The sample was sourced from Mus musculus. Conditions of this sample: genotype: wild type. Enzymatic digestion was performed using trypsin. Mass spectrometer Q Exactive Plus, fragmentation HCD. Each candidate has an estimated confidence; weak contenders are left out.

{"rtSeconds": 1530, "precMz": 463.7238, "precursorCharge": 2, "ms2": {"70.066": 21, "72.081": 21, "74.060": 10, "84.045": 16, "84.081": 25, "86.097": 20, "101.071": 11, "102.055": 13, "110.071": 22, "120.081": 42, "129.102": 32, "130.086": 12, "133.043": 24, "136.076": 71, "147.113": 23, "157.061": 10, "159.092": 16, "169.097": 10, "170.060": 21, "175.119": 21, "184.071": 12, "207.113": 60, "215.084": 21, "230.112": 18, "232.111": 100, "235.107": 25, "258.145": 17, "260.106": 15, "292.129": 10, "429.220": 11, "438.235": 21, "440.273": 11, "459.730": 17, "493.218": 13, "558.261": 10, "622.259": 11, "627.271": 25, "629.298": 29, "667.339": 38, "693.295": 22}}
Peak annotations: 147.113 -> y1 | 438.235 -> y3 | 667.339 -> y5 | 260.106 -> b2 | 129.102 -> y1-18 | 130.086 -> y1-17 | 258.145 -> y2-17 | 133.043 -> a1 | 232.111 -> a2 | 72.081 -> V immonium | 74.060 -> T immonium | 84.045 -> Q-17 immonium | 84.081 -> K-17 immonium | 101.071 -> Q immonium | 136.076 -> Y immonium
Rank 1: C[Carbamidomethyl]VTQYQK
Reliability: medium, 70%